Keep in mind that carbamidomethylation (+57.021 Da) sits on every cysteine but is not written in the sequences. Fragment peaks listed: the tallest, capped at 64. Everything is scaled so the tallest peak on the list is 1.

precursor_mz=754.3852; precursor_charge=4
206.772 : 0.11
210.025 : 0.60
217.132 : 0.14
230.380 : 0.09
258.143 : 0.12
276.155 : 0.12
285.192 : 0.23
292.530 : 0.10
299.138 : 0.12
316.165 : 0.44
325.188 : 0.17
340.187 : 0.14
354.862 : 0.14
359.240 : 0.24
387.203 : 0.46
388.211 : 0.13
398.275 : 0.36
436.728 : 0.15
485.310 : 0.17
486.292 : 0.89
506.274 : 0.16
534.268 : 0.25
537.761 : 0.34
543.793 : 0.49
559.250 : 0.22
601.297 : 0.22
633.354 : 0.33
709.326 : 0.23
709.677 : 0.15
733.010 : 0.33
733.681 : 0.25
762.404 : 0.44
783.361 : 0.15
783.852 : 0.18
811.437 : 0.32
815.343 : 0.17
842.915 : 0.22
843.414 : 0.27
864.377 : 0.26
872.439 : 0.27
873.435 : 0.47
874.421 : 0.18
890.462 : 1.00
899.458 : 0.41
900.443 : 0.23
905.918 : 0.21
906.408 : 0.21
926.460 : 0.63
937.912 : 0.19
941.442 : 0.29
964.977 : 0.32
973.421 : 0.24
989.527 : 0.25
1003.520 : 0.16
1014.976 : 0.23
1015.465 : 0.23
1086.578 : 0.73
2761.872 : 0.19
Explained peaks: y7 (890.46), y4 (486.29), y9 (1086.58), b8 (926.46), y9(2+) (543.79), y7-NH3 (873.44), y6 (762.40), b16(2+) (899.46), b4 (398.28), y5 (633.35), b17(2+) (964.98), b7 (811.44), b15(2+) isotope (843.41), y8 (989.53), b3 (285.19), int. PVQEF (601.30), int. PDSKM (559.25), b15(2+) (842.92), b5 (485.31), int. PVQ (325.19), y7-H2O(2+) (436.73), int. PIE (340.19), y2 (276.16), y2-H2O (258.14)
Sequence: VGKISYYDPDSKMVTLMPVQEFPIEK 0.99
Modifications: none | Formula: C138H216N30O41S2 | Mass error: -2.1 ppm | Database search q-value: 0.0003 | From protein: Coilin (COIL, Q8RWK8) | Position in protein: 446-471 | Precursor neutral mass: 3013.512 Da | Stretches of unproven order: V1-K3, P9-T15, P23-I24, E25-K26

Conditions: The origin of the sample is Arabidopsis thaliana. Experimental condition: strain: Col-0; material: seedlings; time: 2 weeks old. Peptides were generated by digestion with trypsin. Measured on Q Exactive (HCD).